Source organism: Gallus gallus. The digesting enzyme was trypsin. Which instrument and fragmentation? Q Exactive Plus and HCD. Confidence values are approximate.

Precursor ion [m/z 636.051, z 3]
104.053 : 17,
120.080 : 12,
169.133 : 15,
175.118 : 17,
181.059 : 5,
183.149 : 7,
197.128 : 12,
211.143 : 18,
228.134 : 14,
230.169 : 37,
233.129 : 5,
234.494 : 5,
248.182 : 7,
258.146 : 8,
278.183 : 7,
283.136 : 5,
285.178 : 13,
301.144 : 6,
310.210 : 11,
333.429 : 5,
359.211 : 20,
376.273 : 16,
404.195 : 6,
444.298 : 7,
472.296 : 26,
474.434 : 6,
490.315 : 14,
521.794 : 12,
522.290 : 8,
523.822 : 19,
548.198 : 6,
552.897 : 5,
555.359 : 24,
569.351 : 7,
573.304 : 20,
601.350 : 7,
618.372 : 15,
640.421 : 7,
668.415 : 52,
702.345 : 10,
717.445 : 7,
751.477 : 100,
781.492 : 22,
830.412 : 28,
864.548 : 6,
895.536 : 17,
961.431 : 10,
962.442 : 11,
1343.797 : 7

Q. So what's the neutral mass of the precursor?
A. In daltons, 1905.131, from (m/z − 1.00728) × 3.

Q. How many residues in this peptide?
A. Length: 15 residues.

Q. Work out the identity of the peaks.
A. 175.118 [y1], 555.359 [y5], 278.183 [y5(2+)], 751.477 [y7], 359.211 [b1], 472.296 [b2], 569.351 [b3], 668.415 [b4], 781.492 [b5], 895.536 [b6], 444.298 [a2], 640.421 [a4], 169.133 [PV-CO internal], 183.149 [IP-CO internal], 197.128 [PV internal], 211.143 [IP internal], 228.134 [LN internal], 310.210 [IPV internal], 104.053 [Imm-M], 230.169 [whole tag]

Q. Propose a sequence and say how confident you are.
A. [TMT6plex]-EIPVLNM[Oxidation]LPVPLVAR (confidence 99%)

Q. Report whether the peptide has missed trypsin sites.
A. Zero missed sites.

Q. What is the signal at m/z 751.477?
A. For m/z 751.477, the assignment is y7: the last 7 residues (PVPLVAR), charge 1+.